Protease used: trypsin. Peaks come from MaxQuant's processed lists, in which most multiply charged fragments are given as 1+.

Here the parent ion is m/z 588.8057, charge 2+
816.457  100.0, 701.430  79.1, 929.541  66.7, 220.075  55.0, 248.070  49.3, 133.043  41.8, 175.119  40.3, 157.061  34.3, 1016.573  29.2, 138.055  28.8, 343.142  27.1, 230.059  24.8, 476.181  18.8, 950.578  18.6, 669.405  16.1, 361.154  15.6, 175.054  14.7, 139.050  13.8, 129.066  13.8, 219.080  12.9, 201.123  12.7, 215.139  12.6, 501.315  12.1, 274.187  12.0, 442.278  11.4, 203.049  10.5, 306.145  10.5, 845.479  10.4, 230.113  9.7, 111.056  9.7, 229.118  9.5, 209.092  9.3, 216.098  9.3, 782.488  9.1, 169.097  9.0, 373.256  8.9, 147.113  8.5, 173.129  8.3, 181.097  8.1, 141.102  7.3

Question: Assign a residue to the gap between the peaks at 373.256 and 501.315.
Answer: The peaks are 128.059 apart, matching glutamine (Q) with residue mass 128.059.

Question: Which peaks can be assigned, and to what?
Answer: 133.043 (a1); 173.129 (internal SL-CO); 175.119 (y1); 201.123 (internal SL); 216.098 (internal SQ); 220.075 (a2); 229.118 (internal LD); 230.059 (b2-H2O); 248.070 (b2); 274.187 (y2); 343.142 (b3-H2O); 361.154 (b3); 373.256 (y3); 476.181 (b4); 501.315 (y4); 701.430 (y6); 816.457 (y7); 929.541 (y8); 1016.573 (y9)

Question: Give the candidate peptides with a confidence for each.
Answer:
* C[+57.0215]SLDISQVVR [99%]

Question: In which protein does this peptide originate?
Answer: Extended synaptotagmin-1 isoform X1 (LOC118262409, A0A9R0EFH1, Spodoptera frugiperda), residues 390 to 399 (not unique: other genes encoding it, 1).